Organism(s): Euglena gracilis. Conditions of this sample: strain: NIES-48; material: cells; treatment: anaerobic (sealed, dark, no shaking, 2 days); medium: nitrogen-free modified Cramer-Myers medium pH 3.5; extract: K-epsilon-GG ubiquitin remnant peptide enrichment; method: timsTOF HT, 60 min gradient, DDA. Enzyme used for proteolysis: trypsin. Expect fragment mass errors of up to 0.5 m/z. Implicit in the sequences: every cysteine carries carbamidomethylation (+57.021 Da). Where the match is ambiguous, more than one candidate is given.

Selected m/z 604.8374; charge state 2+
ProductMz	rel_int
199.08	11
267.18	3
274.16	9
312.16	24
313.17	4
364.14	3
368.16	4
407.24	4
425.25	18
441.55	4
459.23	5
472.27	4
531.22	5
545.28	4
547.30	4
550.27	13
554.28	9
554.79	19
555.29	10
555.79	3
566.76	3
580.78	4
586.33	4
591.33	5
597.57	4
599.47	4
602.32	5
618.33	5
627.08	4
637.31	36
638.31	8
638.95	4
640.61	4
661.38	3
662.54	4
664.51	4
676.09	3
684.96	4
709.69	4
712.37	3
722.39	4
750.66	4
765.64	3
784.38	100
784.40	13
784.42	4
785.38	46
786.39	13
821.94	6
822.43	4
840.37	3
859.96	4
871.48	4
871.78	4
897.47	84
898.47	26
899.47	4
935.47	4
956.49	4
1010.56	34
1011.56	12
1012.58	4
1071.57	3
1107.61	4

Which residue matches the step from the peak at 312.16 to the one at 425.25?
A difference of 113.09 is observed; it matches leucine or isoleucine (L/I), residue mass 113.08.

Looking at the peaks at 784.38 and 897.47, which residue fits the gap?
The difference is 113.09, which corresponds to leucine or isoleucine (L/I), residue mass 113.08.

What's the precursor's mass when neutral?
Using (m/z − 1.00728) × 2, the mass is 1207.660 Da.

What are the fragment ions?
{"y2": 274.16, "y4": 550.27, "y5": 637.31, "y6": 784.38, "y7": 897.47, "y8": 1010.56, "y9": 1107.61, "y9 2+": 554.79, "b2": 199.08, "b3": 312.16, "b4": 425.25, "b8": 935.47, "b4-H2O": 407.24, "b5-NH3": 555.29, "y5 iso1": 638.31, "y7 iso1": 898.47, "y8 iso1": 1011.56}

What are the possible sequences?
TPLLFSFEVR
How sure: high
Other contenders: none

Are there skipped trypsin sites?
No missed sites.